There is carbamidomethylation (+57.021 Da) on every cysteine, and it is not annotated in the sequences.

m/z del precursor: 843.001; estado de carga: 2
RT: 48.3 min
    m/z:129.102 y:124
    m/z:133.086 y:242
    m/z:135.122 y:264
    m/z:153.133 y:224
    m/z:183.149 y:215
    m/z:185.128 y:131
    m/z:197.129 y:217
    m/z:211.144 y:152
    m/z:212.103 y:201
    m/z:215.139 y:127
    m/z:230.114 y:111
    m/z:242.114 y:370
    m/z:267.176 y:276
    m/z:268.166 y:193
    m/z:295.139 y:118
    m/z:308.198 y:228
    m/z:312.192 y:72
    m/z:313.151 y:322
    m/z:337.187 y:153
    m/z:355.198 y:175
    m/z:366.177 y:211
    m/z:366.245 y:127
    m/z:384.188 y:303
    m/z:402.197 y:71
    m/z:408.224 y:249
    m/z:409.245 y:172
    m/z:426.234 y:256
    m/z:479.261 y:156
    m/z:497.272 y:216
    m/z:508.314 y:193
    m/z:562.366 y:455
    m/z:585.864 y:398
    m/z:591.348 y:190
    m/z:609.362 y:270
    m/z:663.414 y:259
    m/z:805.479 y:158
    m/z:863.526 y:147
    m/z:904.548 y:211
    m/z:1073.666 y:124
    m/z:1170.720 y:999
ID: AASATLPPITVTPVVNK[Label:13C(6)] [very strong, 99%]
PTMs: a heavy SILAC label on K17 | Explained intensity: 64% | Source protein: Calcium-activated chloride channel regulator 1 (Clca1, Q9D7Z6) | Position in protein: 584-600
Peak annotations: 135.122 [y1-H2O] | 153.133 [y1] | 183.149 [internal-LP-CO] | 197.129 [internal-PV] | 211.144 [internal-LP] | 212.103 [b3-H2O] | 215.139 [internal-TL] | 230.114 [b3] | 267.176 [y2] | 308.198 [internal-LPP] | 312.192 [internal-TLP] | 366.245 [y3] | 384.188 [b5-H2O] | 402.197 [b5] | 409.245 [internal-TLPP] | 497.272 [b6-H2O] | 508.314 [internal-PPITV] | 562.366 [y5] | 585.864 [y11^2] | 609.362 [internal-PPITVT] | 663.414 [y6] | 863.526 [y8] | 1073.666 [y10] | 1170.720 [y11]

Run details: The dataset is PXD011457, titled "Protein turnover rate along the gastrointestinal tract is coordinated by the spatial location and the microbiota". Source species: Mus musculus. Sample conditions: treatment: germ-free. Proteolytic enzyme: trypsin. The peptide ions were fragmented by HCD.